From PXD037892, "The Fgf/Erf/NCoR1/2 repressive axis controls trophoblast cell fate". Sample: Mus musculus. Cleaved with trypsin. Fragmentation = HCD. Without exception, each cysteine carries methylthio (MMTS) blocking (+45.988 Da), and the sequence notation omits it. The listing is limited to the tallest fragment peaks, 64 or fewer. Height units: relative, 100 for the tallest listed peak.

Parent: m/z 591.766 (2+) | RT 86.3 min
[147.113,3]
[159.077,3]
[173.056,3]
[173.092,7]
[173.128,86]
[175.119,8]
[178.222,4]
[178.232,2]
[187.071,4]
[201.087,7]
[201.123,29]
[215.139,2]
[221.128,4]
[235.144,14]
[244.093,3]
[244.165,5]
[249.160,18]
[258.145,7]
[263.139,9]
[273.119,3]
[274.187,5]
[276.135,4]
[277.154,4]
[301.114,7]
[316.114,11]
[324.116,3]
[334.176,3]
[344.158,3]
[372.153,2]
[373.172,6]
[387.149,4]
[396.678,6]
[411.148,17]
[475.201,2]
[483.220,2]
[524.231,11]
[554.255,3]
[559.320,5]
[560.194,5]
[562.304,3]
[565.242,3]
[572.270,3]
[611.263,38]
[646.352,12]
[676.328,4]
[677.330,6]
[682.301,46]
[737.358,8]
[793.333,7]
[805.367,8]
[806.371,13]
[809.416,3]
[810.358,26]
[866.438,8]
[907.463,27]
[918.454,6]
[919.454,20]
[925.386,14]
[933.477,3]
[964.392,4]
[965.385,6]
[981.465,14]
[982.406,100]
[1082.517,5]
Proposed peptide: SLGDQASISCR
Confidence: 0.99
Modifications: only the fixed ones
Elemental formula: C45H79N15O18S2
Monoisotopic mass: 1181.5169 Da
Share of listed intensity explained: 62%
Bonds covered: 9 of 10
Termini: one end was not made by the enzyme
Stretches of unproven order: S1-L2
Peak identities: 159.077 = internal-AS | 173.056 = internal-GD | 173.128 = a2 | 175.119 = y1 | 201.123 = b2 | 244.093 = internal-DQ | 258.145 = b3 | 301.114 = internal-GDQ | 324.116 = y2 | 372.153 = internal-GDQA | 373.172 = b4 | 396.678 = y7-18(2+) | 411.148 = y3 | 483.220 = b5-18 | 524.231 = y4 | 554.255 = b6-18 | 572.270 = b6 | 611.263 = y5 | 682.301 = y6 | 793.333 = y7-17 | 810.358 = y7 | 925.386 = y8 | 964.392 = y9-18 | 965.385 = y9-17 | 982.406 = y9